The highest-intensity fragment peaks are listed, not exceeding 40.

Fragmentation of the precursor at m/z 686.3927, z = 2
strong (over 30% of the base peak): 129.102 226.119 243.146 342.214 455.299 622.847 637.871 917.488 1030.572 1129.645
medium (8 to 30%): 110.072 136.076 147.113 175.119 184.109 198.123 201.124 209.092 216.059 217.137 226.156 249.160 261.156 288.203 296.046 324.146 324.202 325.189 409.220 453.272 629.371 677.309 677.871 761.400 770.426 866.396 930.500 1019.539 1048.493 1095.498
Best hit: NKVIGVC[Carbamidomethyl]QLVNK
Confidence: near certain, 99%
Also possible: none close
Formula: C59H106N18O17S
Precursor mass error: +0.3 ppm
Share of listed intensity explained: 57%
Cleavages seen: 7 of 11
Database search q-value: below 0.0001
Protein's organism: Mus musculus
Order taken from the database: G5-V6, C7-V10
Marked peaks:
129.102: y1-H2O
147.113: y1
226.119: b2-NH3
243.146: b2
261.156: y2
324.202: b3-H2O
325.189: b3-NH3
342.214: b3
455.299: b4
629.371: y11++
761.400: y6
917.488: y8
1030.572: y9
1129.645: y10

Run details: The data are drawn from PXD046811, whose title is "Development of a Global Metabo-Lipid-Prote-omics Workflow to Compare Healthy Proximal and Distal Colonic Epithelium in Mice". Sample origin: Mus musculus. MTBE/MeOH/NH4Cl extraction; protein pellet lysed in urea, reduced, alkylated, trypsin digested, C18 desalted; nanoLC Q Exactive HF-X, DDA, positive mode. Sample details: genotype: wild type; health: healthy. Protein digestion was performed with trypsin. Recorded with HCD fragmentation (instrument: Q Exactive HF-X).